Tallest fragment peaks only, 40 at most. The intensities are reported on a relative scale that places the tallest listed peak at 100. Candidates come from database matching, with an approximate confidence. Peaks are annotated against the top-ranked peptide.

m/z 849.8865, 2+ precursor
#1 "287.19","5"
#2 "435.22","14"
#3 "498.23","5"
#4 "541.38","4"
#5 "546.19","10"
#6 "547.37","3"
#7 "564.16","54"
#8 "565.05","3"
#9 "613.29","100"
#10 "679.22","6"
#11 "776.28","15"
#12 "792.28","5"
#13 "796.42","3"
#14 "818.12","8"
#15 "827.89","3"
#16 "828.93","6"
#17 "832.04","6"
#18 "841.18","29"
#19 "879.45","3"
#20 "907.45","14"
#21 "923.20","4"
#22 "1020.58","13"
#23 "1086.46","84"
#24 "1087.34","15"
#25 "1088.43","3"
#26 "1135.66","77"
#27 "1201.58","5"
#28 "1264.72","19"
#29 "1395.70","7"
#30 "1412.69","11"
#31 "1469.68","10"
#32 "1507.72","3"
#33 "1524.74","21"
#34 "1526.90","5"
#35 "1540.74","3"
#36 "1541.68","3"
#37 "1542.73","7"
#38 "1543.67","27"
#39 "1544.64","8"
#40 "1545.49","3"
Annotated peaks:
| m/z | ion |
|---|---|
| 435.22 | y3 +MER |
| 564.16 | y4 +E |
| 679.22 | y5 +D |
| 792.28 | y6 +L |
| 1086.46 | y8 +YM |
| 1201.58 | y9 +D |
| 1412.69 | y11 +PN |
| 498.23 | b3 +[+229.1629]-GPN |
| 613.29 | b4 +D |
| 776.28 | b5 +Y |
| 907.45 | b6 +M |
| 1020.58 | b7 +L |
| 1135.66 | b8 +D |
| 1264.72 | b9 +E |
| 1395.70 | b10 +M |
| 1524.74 | b11 +E |
| 546.19 | y4-H2O |
| 1507.72 | b11-NH3 |
| 879.45 | a6 |
| 841.18 | precursor-H2O++ |
| 565.05 | y4 13C |
| 1087.34 | y8 13C |
Best hit: [+229.1629]-GPNDYMLDEMER (secure)
Modified residues: a TMT 6/10/11-plex tag on the N-terminus | Elemental formula: C68[13C]4H112N17[15N]O25S2 | Calculated monoisotopic mass: 1697.7592 Da | Precursor mass error: -0.4 ppm | Protein: T-complex protein 1 subunit alpha (PAPYR_5916, A0ABQ8UGI0) | Protein's organism: Paratrimastix pyriformis | Observed mass: 1697.758 Da | Order taken from the database: P2-N3

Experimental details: The sample derives from Paratrimastix pyriformis. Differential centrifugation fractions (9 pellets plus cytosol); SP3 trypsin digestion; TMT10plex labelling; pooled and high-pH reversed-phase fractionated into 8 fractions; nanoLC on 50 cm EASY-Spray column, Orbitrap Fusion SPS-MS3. Sample details: material: cells; tmt channels: differential centrifugation subcellular fractions (LOPIT). Proteolysis was carried out with trypsin. Fragment spectra were generated by CID and measured on Orbitrap Fusion. Low-resolution MS/MS; allow 0.5 m/z on fragment masses.